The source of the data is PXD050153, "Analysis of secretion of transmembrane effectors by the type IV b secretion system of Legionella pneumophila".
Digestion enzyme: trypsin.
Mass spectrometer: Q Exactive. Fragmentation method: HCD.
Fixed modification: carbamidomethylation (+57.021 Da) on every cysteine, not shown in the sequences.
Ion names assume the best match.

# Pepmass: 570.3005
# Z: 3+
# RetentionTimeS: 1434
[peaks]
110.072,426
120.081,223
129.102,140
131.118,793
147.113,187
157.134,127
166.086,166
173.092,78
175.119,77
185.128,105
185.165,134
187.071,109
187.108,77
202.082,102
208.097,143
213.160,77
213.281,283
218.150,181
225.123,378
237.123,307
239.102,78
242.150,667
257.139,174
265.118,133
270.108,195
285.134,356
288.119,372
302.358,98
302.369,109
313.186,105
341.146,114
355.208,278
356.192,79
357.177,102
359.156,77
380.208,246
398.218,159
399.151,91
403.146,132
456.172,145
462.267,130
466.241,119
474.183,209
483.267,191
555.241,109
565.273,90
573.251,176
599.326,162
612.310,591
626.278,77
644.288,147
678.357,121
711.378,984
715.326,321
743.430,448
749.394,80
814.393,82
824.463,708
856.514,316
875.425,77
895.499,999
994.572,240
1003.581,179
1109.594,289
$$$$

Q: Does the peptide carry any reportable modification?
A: No, nothing to report.

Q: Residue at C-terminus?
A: Lysine, K.

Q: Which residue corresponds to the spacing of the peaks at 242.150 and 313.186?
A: Spacing 71.036 -> alanine (A), residue mass 71.037.

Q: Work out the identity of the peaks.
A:
147.113  y1 +K
218.150  y2 +A
355.208  y3 +H
483.267  y4 +Q
612.310  y5 +E
711.378  y6 +V
356.192  y6^2+
824.463  y7 +I
895.499  y8 +A
994.572  y9 +V
1109.594  y10 +D
242.150  b2 +LQ
313.186  b3 +A
715.326  b7
814.393  b8 +V
129.102  y1-18
466.241  y4-17
225.123  b2-17
157.134  internal-AI-28
173.092  internal-TA
185.128  internal-AI
185.165  internal-IV-28
187.071  internal-AD
213.160  internal-IV
270.108  internal-ADT-18
288.119  internal-ADT
357.177  internal-VEQ
359.156  internal-ADTA
403.146  internal-DTAD
110.072  Imm-H

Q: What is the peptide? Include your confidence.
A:
#1 LQADTADVAIVEQHAK (almost certain)
Probably co-isolated: HFIPLSEVAK [z=2] - b2 285.134, b3 398.218, y7 743.430, y8 856.514, y9 1003.581